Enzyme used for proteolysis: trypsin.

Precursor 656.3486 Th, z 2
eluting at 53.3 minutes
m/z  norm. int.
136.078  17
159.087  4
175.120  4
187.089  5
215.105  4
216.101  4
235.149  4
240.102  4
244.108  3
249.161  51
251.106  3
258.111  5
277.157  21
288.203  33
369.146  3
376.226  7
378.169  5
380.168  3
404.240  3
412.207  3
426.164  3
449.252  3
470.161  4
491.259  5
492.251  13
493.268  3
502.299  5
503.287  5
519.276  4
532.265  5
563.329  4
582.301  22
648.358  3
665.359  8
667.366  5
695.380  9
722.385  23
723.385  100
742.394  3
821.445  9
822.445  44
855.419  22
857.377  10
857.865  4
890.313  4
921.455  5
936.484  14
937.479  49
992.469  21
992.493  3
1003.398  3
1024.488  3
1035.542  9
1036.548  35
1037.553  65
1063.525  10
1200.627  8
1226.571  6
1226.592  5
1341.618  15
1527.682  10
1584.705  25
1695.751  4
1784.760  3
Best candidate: LYVDVGYVDLR, 99%
Modifications: none
Molecular formula: C61H94N14O18
Error: -3.4 ppm
Bond coverage: 8 of 10
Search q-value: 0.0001
Observed mass: 1310.683 Da
Annotated peaks:
* 249.161 = a2
* 288.203 = y2
* 722.385 = y6
* 277.157 = b2
* 136.078 = Y immonium
* 936.484 = y8
* 1035.542 = y9
* 821.445 = y7
* 665.359 = y5
* 376.226 = b3
* 378.169 = internal-YVD
* 491.259 = b4
* 502.299 = y4
* 175.120 = y1
* 648.358 = y5-NH3
* 1024.488 = b9